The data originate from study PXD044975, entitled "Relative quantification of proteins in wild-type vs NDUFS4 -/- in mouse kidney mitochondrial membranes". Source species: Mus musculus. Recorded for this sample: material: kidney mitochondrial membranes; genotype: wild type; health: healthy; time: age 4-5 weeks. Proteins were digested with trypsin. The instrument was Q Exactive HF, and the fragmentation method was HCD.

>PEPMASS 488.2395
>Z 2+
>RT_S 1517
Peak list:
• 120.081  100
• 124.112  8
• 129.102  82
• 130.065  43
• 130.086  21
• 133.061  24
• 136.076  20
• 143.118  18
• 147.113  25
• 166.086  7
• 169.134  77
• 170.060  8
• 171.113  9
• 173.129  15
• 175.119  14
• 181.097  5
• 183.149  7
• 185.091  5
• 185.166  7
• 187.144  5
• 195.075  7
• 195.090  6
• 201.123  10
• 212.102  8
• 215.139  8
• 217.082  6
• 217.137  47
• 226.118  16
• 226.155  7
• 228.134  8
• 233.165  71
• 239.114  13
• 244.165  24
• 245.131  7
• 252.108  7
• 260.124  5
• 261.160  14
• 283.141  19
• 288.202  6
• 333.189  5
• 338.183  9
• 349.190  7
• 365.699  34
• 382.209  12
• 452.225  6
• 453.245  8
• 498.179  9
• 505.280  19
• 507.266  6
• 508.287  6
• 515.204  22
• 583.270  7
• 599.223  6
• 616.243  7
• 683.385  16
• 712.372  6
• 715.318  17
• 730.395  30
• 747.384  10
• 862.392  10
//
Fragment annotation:
133.061	y1
515.204	y5
616.243	y6
715.318	y7
862.392	y8
261.160	b2
712.372	b7
498.179	y5-NH3
599.223	y6-NH3
233.165	a2
252.108	HGG internal
338.183	VTH internal
120.081	imm. F
Rank 1: LFVTHGGMN
P(correct): 0.90
Chemical formula: C43H66N12O12S; Share of listed intensity explained: 29%; Backbone bonds with an ion: 6 of 8; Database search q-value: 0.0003